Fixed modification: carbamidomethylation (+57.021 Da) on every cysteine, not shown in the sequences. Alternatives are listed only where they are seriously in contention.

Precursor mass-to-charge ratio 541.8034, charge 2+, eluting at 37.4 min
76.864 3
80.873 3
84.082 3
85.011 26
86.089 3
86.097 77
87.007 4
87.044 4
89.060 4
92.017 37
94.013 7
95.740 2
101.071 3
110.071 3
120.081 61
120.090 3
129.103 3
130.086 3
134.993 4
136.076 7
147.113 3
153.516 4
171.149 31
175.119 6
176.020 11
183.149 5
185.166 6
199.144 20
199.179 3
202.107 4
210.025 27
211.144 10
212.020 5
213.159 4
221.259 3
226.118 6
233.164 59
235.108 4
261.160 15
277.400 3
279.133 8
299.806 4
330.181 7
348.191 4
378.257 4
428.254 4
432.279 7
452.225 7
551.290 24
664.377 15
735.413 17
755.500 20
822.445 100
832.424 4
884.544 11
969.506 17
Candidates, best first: {"LFSALVNYR": "99%"}
Elemental formula: C51H79N13O13; Share of listed intensity explained: 58%; Neutral mass: 1081.592 Da
Identified fragments: immonium L/I = 86.097, immonium F = 120.081, immonium Y = 136.076, y1 = 175.119, internal LV-CO = 185.166, internal LV = 213.159, a2 = 233.164, internal FS = 235.108, b2 = 261.160, b3-H2O = 330.181, b3 = 348.191, y3 = 452.225, y4 = 551.290, y5 = 664.377, y6 = 735.413, y7 = 822.445, y8 = 969.506

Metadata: Digestion protease: trypsin. Measurements were performed with Q Exactive Plus as the instrument.